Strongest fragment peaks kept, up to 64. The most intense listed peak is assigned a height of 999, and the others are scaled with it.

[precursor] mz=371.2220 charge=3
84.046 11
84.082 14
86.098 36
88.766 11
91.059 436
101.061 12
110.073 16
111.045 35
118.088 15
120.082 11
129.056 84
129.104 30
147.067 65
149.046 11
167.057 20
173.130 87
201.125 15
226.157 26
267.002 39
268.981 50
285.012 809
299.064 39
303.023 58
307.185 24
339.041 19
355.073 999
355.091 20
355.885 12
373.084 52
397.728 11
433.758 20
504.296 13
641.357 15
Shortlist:
#1 SLFRHPKQV - very likely, 90%
Mods: none
Theoretical neutral mass: 1110.6298 Da
Precursor error: +12.9 ppm
Matched intensity: 8%
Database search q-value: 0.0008
Taxon: Homo sapiens
Observed mass: 1110.644 Da
Ions assigned:
mz,ion
118.088,y1
201.125,b2
504.296,b4
641.357,b5
433.758,b7²⁺
173.130,a2
84.046,immonium Q-NH3
84.082,immonium K-NH3
86.098,immonium L/I
110.073,immonium H
120.082,immonium F

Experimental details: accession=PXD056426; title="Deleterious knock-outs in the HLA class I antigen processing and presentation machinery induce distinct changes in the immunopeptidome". The sample was sourced from Homo sapiens. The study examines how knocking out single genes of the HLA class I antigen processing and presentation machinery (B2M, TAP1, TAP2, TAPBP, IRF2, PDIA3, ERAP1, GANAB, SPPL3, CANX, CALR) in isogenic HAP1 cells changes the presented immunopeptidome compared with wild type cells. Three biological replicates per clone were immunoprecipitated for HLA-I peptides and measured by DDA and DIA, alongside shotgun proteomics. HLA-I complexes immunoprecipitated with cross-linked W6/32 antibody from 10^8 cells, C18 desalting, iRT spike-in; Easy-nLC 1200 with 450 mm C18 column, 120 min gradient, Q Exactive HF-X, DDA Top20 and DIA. The sample: strain: HAP1; material: cultured cells; extract: HLA class I immunopeptides (W6/32 immunoprecipitation). The peptides went into the measurement without being digested by a protease. For these spectra the fragmentation method was HCD.